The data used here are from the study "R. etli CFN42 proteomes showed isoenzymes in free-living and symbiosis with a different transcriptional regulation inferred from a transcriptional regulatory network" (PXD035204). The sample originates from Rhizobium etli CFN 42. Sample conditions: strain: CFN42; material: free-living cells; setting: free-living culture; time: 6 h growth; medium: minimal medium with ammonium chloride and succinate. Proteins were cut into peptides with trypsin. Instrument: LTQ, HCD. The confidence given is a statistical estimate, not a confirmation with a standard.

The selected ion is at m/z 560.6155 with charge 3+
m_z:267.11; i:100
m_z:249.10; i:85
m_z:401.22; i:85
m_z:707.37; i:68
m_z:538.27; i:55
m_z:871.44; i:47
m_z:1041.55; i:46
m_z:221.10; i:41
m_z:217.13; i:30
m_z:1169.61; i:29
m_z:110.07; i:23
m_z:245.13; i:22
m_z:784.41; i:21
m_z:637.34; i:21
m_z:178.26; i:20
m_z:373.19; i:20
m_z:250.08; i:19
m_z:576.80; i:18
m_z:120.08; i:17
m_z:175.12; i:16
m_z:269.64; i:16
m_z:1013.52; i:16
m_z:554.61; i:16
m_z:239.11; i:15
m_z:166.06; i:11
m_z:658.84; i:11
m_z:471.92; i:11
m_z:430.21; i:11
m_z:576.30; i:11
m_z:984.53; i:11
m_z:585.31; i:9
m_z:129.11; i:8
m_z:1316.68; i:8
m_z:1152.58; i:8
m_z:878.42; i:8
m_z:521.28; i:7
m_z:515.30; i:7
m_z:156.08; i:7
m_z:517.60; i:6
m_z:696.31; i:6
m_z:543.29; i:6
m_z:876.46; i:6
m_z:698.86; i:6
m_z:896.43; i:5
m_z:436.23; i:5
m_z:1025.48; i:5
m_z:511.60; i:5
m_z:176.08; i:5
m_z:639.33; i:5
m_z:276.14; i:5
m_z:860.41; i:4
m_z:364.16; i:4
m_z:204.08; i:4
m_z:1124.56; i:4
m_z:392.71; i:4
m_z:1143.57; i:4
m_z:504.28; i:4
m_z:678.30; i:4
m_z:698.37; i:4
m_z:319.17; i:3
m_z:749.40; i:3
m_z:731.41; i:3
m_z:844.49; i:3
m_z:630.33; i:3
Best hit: EHPFQGLSFVHPER, near certain, 99%
Theoretical neutral mass: 1678.8216 Da | Precursor mass error: +1.8 ppm | Bonds covered: 12 of 13 | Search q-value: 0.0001 | Protein's organism: Rhizobium etli | Observed mass: 1678.825 Da
Explained peaks:
  110.07 imm(H)
  120.08 imm(F)
  175.12 y1
  217.13 internal-PF-CO
  239.11 a2
  245.13 internal-PF
  249.10 b2-H2O
  267.11 b2
  269.64 y4(2+)
  276.14 internal-FQ
  319.17 y5(2+)
  364.16 b3
  373.19 internal-PFQ
  392.71 y6(2+)
  401.22 y3
  430.21 internal-PFQG
  436.23 y7(2+)
  471.92 y12(3+)
  517.60 y13(3+)
  521.28 y9(2+)
  538.27 y4
  543.29 internal-PFQGL
  554.61 precursor-H2O(3+)
  576.30 y10-H2O(2+)
  576.80 y10-NH3(2+)
  585.31 y10(2+)
  630.33 internal-PFQGLS
  637.34 y5
  658.84 y11(2+)
  678.30 b6-H2O
  696.31 b6
  698.37 y12-H2O(2+)
  698.86 y12-NH3(2+)
  707.37 y12(2+)
  784.41 y6
  871.44 y7
  878.42 b8-H2O
  896.43 b8
  984.53 y8
  1025.48 b9-H2O
  1041.55 y9
  1124.56 b10-H2O
  1152.58 y10-NH3
  1169.61 y10
  1316.68 y11